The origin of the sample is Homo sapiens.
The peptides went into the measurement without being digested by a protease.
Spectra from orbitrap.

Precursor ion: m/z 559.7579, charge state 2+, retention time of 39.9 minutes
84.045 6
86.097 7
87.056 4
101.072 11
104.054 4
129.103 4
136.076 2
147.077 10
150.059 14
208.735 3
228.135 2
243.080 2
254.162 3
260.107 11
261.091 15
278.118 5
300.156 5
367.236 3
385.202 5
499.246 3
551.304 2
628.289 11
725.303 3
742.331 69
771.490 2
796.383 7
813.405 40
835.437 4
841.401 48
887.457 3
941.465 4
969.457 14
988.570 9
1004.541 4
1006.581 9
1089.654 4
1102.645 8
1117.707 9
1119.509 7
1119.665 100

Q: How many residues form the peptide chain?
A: Number of residues: 9.

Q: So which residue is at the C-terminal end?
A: Methionine (M)

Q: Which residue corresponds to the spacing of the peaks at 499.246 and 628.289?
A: Gap: 129.043 | Match: glutamate (E) | Residue mass: 129.043

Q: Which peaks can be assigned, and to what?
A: b(6) 742.331, b(7) 841.401, a(7) 813.405, y(2)-NH3 261.091, b(8) 969.457, y(1) 150.059, Imm-Q 101.072, b(5) 628.289, y(2)-H2O 260.107, Imm-E-H2O 84.045, y(2) 278.118, b(3) 385.202, Imm-M 104.054, Imm-N 87.056, a(8) 941.465, b(4) 499.246, b(6)-NH3 725.303, b(2) 254.162, internal VQ 228.135

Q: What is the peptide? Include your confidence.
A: RPMNENVQM - 99%